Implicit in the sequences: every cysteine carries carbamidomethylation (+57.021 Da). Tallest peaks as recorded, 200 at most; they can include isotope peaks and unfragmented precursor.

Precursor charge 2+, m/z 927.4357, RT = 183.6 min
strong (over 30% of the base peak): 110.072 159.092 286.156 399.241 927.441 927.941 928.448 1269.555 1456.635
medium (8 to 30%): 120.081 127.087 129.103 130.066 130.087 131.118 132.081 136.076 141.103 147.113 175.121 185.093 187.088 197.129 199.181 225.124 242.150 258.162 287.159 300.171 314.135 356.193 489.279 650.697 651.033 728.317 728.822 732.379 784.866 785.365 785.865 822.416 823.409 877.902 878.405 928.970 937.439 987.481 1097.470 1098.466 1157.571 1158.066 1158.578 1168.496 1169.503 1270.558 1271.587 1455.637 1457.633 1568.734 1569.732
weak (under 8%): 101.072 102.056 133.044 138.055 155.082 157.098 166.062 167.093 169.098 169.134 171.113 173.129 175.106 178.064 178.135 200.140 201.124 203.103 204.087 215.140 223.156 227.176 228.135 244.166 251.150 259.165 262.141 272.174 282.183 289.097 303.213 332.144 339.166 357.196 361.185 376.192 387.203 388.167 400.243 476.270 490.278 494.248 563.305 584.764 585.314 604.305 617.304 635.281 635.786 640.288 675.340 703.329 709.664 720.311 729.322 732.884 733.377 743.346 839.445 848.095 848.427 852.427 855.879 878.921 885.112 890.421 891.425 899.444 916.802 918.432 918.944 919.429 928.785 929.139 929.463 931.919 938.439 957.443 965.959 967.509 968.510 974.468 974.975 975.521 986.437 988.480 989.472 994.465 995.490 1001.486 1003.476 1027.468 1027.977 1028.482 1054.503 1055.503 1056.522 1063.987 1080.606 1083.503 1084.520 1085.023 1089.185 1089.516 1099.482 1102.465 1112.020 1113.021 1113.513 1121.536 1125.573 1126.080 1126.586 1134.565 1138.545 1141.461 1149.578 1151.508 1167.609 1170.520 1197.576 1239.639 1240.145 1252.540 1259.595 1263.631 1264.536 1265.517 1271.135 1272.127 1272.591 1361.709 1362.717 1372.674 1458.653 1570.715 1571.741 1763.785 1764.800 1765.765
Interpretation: VWLWTACDFADGERK
Assignment confidence: almost certain, 99%
Chemical formula: C84H120N22O24S
Calculated mass: 1852.8567 Da
Mass error: +0.1 ppm
Intensity explained: 51%
Cleavages seen: 13 of 14
Species: Homo sapiens
Neutral mass: 1852.857 Da
Order taken from the database: G12-E13
Identified fragments: 102.056 -> immonium E | 120.081 -> immonium F | 129.103 -> y1-H2O | 130.087 -> y1-NH3 | 133.044 -> immonium C(cam) | 147.113 -> y1 | 159.092 -> immonium W | 258.162 -> a2 | 259.165 -> a2 13C | 272.174 -> internal WL-CO | 286.156 -> b2 | 287.159 -> b2 13C | 300.171 -> internal WL | 303.213 -> y2 | 399.241 -> b3 | 400.243 -> b3 13C | 489.279 -> y4 | 490.278 -> y4 13C | 584.764 -> y10^2 | 585.314 -> b4 | 604.305 -> y5 | 635.281 -> y11^2 | 635.786 -> y11^2 13C | 675.340 -> y6 | 728.317 -> y12^2 | 728.822 -> y12^2 13C | 729.322 -> y12^2 13C2 | 784.866 -> y13^2 | 785.365 -> y13^2 13C | 785.865 -> y13^2 13C2 | 822.416 -> y7 | 877.902 -> y14^2 | 878.405 -> y14^2 13C | 918.432 -> precursor-H2O^2 | 919.429 -> y8-H2O | 927.441 -> precursor^2 | 927.941 -> precursor^2 13C | 928.448 -> precursor^2 13C2 | 937.439 -> y8 | 938.439 -> y8 13C | 1097.470 -> y9 | 1098.466 -> y9 13C | 1168.496 -> y10 | 1169.503 -> y10 13C | 1252.540 -> y11-NH3 | 1269.555 -> y11 | 1270.558 -> y11 13C | 1455.637 -> y12 | 1456.635 -> y12 13C | 1457.633 -> y12 13C2 | 1568.734 -> y13 | 1569.732 -> y13 13C
Probable second peptide in the scan: IQNIGEQGHM(+15.99)ALLGHSLGAYISTLDK, 3+, precursor 928.15. Ions: 242.150 -> b2 | 262.141 -> y2 | 356.193 -> b3 | 476.270 -> y4 | 563.305 -> y5 | 967.509 -> y9 | 1361.709 -> y13

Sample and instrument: The sample is from Homo sapiens. Experimental condition: material: cells; extract: HLA class I bound peptides (immunoprecipitation); fraction: SCX fraction 3. The fragments were produced by HCD.